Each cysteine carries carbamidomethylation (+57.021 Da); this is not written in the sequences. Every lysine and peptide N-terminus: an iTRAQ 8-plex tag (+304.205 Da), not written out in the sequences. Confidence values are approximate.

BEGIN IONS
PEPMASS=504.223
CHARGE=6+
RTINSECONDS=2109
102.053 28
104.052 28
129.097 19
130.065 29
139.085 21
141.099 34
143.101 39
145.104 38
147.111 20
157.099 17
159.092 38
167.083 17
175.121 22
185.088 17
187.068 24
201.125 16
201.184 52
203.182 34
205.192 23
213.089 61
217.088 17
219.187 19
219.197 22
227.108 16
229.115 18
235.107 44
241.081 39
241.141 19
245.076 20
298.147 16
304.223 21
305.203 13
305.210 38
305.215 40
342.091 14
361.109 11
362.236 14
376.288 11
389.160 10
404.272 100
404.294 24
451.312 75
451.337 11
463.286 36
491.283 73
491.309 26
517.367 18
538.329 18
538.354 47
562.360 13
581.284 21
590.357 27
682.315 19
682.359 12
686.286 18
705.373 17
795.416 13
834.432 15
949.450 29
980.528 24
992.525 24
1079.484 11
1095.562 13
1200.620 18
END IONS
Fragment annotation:
m/z 451.312: y1
m/z 491.283: b1
m/z 538.354: y2
m/z 159.092: Imm-W
m/z 305.210: intact tag
m/z 463.286: a1
m/z 949.450: b5
m/z 102.053: Imm-E
m/z 104.052: Imm-M
m/z 590.357: b2
m/z 705.373: b3
m/z 834.432: b4
m/z 562.360: a2
Peptide candidates:
* WVDEDEEEGAGEPDLGGMDFSK (prob. 0.90)
Calculated monoisotopic mass: 3019.3854 Da
Share of listed intensity explained: 28%
Backbone bonds with an ion: 7 of 21

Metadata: The sample was obtained from Arachis hypogaea. Sample details: run type: fraction series; material: shell; extract: high-pH reversed-phase peptide fraction; itraq channels: mixed treatment conditions. Protein digestion was performed with trypsin. Instrument: TripleTOF 5600.